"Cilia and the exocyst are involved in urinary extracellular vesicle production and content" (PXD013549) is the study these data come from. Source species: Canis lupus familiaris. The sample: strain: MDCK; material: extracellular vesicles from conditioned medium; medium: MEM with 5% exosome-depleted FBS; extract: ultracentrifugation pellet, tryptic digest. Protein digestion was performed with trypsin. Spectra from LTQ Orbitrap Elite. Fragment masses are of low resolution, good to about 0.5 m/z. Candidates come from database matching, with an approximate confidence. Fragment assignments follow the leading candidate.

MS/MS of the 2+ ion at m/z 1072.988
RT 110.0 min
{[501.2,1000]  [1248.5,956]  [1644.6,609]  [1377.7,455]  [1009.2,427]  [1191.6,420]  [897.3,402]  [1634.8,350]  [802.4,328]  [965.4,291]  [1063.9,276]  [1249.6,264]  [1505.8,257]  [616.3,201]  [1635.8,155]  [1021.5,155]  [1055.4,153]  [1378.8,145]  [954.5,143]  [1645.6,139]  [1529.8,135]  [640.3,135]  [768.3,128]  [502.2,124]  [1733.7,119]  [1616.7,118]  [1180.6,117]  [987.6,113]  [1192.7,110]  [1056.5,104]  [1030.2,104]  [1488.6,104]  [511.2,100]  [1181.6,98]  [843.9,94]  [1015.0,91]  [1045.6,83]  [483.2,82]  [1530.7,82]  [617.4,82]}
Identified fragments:
y4 501.2
y10 1248.5
b13 1644.6
y11 1377.7
y16++ 1009.2
y9 1191.6
b7 897.3
y13 1634.8
y6 802.4
y7 965.4
prec-H2O++ 1063.9
y10 isotope 1249.6
y12 1505.8
y5 616.3
y13 isotope 1635.8
y11 isotope 1378.8
b8 954.5
b13 isotope 1645.6
b12 1529.8
b5 640.3
b6 768.3
y4 isotope 502.2
y14 1733.7
y13-H2O or a13 1616.7
b10 1180.6
y9 isotope 1192.7
y12-NH3 1488.6
b4 511.2
b10 isotope 1181.6
a4 or y4-H2O 483.2
b12 isotope 1530.7
y5 isotope 617.4
Peptide call: [+57.0215]-APWVEQEGPEYWDPQTR
Probability: 90%
Formula: C97H133N25O31
Backbone bonds with an ion: 11 of 16
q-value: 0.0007
Neutral mass: 2143.961 Da